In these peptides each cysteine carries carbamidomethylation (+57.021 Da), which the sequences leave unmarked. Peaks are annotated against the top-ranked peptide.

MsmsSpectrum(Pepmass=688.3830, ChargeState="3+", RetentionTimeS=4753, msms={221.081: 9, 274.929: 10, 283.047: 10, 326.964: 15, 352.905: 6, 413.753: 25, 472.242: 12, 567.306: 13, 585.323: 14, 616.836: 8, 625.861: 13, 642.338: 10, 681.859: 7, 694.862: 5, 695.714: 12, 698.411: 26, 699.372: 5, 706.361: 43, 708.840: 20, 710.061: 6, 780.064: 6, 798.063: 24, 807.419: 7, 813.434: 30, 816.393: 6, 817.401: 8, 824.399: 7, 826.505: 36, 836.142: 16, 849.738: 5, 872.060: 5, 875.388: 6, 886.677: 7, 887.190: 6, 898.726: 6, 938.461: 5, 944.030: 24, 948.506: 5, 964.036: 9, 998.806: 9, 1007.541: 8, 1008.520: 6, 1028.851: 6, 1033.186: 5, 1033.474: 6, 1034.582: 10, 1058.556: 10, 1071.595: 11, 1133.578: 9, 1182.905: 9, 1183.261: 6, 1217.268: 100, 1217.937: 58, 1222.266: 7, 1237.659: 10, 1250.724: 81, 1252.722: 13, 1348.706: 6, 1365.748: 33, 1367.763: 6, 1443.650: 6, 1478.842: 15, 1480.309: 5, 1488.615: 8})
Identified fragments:
- y(8), 826.505
- y(8)²⁺, 413.753
- y(12), 1250.724
- y(12)²⁺, 625.861
- y(13), 1365.748
- y(14), 1478.842
- b(5), 472.242
- b(6), 585.323
- b(7), 698.411
- b(8), 813.434
- b(10), 1007.541
- b(12), 1237.659
- y(13)-NH3, 1348.706
- b(6)-H2O, 567.306
Rank 1: GDSIVIIDPPMVPGLVEAIK
ID confidence: strong
Runners-up: none in contention
Mods: none
Chemical formula: C94H159N21O28S
Calculated monoisotopic mass: 2062.1384 Da
Share of listed intensity explained: 35%
Bond coverage: 6 of 19
Precursor neutral mass: 2062.127 Da
Order taken from the database: G1-V5, M11-V12, P13-K20

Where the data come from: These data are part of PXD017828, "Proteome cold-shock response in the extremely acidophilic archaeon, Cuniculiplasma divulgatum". Sample organism: Cuniculiplasma divulgatum. Protease used: trypsin.